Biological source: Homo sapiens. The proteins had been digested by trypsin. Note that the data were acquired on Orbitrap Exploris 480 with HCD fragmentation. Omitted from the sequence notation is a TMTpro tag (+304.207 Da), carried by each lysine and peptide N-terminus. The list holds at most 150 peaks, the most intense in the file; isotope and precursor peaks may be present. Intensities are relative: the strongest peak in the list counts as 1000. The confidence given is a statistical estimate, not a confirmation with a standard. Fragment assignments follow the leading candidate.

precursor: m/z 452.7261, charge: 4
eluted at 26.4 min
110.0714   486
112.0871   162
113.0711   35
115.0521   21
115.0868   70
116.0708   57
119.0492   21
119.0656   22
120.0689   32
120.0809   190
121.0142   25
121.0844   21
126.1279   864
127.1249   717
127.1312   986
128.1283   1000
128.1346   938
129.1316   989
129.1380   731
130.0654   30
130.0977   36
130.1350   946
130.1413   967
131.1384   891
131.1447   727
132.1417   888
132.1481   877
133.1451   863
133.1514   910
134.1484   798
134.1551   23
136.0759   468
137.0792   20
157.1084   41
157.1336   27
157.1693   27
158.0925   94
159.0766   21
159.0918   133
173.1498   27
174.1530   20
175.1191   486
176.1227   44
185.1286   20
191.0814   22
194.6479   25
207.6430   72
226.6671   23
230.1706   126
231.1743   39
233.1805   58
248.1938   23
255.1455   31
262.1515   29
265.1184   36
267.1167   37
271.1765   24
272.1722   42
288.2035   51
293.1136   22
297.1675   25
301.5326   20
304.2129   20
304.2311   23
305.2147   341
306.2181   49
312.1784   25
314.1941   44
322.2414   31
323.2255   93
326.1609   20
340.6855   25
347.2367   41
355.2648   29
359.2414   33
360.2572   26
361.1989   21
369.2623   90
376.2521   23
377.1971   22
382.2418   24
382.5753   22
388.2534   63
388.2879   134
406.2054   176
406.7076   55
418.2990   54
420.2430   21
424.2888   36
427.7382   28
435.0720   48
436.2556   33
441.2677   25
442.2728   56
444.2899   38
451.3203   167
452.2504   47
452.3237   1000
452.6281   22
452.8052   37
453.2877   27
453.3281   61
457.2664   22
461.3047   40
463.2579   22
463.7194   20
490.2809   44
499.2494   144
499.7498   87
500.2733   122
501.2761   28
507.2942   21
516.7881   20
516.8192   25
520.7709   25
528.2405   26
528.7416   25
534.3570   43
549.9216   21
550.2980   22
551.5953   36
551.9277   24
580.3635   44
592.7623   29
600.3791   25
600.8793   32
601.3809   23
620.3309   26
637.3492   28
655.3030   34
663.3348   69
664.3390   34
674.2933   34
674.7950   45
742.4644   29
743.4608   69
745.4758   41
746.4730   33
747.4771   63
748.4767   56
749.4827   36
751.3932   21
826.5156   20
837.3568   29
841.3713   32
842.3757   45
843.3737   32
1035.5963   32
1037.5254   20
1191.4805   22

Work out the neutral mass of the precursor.
1806.875 Da, where the mass equals 4 times (m/z − 1.00728).

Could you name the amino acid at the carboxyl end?
R (arginine).

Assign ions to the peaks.
Imm-R-NH3 at 112.0871 | tag reporter at 126.1279 | tag reporter at 127.1249 | tag reporter at 127.1312 | tag reporter at 128.1283 | tag reporter at 128.1346 | tag reporter at 129.1316 | tag reporter at 129.1380 | tag reporter at 130.1350 | tag reporter at 130.1413 | tag reporter at 131.1384 | tag reporter at 131.1447 | tag reporter at 132.1417 | tag reporter at 132.1481 | tag reporter at 133.1451 | tag reporter at 133.1514 | tag reporter at 134.1484 | tag reporter at 134.1551 | Imm-Y at 136.0759 | Imm-Y iso1 at 137.0792 | y1-H2O+ at 157.1084 | y1-NH3+ at 158.0925 | Imm-W at 159.0918 | y1+ at 175.1191 | y1+ iso1 at 176.1227 | cleaved tag at 305.2147 | cleaved tag iso1 at 306.2181 | y2-NH3+ at 314.1941 | y4++ at 340.6855 | y5++ at 406.2054 | y5++ iso1 at 406.7076 | y6++ at 463.7194 | b5++ at 499.2494 | b5++ iso1 at 499.7498 | y3-NH3+ at 500.2733 | y3-NH3+ iso1 at 501.2761 | y7++ at 528.2405 | y7++ iso1 at 528.7416 | y8++ at 592.7623 | y4-NH3+ at 663.3348 | y4-NH3+ iso1 at 664.3390 | y9++ at 674.2933 | y9++ iso1 at 674.7950

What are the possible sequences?
RYEEDMYWRR [confident]

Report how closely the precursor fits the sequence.
With a calculated m/z of 452.7272, the error comes to -2.4 ppm.

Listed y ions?
y1, y4, y5, y6, y7, y8 and y9.